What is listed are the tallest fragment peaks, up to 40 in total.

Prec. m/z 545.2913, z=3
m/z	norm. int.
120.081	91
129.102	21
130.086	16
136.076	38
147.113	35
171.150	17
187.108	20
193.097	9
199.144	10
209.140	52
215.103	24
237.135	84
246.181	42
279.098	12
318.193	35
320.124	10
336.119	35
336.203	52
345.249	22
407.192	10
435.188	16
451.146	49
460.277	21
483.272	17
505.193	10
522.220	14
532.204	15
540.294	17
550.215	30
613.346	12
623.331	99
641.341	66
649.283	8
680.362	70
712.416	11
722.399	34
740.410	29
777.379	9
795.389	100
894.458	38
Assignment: HVVFGSVVEGYDVVK [almost certain]
Modified residues: none; Theoretical neutral mass: 1632.8512 Da; Mass error: +0.6 ppm; Bonds covered: 9 of 14; Precursor neutral mass: 1632.852 Da; Residues whose order the peaks leave open: H1-V2, S6-E9, G10-Y11
Ion assignments:
mz,ion
120.08,imm. F
129.10,y_1-H2O
130.09,y_1-NH3
136.08,imm. Y
147.11,y_1
171.15,VV-CO internal
187.11,SV internal
199.14,VV internal
209.14,a_2
215.10,DV internal
237.14,b_2
246.18,y_2
279.10,YD internal
318.19,b_3-H2O
336.12,GYD internal
336.20,b_3
345.25,y_3
435.19,GYDV internal
460.28,y_4
483.27,b_4
540.29,b_5
680.36,y_6

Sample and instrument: The digestion used trypsin. The peptides were measured on Q Exactive.